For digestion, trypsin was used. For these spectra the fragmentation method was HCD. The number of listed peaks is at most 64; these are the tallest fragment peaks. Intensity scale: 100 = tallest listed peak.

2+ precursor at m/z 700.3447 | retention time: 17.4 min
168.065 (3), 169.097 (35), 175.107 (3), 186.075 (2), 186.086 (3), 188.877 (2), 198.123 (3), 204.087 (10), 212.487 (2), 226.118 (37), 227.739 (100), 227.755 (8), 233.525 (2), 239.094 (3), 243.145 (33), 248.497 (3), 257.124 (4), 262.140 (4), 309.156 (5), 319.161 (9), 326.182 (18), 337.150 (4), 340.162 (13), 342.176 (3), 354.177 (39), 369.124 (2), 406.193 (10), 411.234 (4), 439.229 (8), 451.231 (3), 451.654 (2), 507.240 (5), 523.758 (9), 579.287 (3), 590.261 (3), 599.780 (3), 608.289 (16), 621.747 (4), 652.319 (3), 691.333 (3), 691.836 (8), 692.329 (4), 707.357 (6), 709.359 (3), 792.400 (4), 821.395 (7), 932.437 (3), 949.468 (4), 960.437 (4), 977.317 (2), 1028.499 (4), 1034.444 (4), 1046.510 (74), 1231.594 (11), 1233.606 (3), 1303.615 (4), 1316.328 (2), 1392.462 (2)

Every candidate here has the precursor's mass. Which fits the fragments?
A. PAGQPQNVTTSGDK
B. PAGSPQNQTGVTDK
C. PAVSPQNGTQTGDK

(A)
The number of matched b and y ions is 16 for A, 4 for B and 4 for C.

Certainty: 99%
Fragment annotation: 169.097 (b(2)), 186.086 (internal GQ), 198.123 (a(3)), 226.118 (b(3)), 257.124 (internal AGQ), 262.140 (y(2)), 319.161 (y(3)), 326.182 (a(4)), 337.150 (b(4)-NH3), 340.162 (internal PQN), 342.176 (internal QNV), 354.177 (b(4)), 406.193 (y(4)), 439.229 (internal PQNV), 451.231 (b(5)), 507.240 (y(5)), 523.758 (y(10)^2+), 579.287 (b(6)), 608.289 (y(6)), 691.333 (precursor-H2O^2+), 691.836 (precursor-NH3^2+), 707.357 (y(7)), 792.400 (b(8)), 821.395 (y(8)), 932.437 (y(9)-NH3), 1028.499 (y(10)-H2O), 1046.510 (y(10)), 1231.594 (y(12))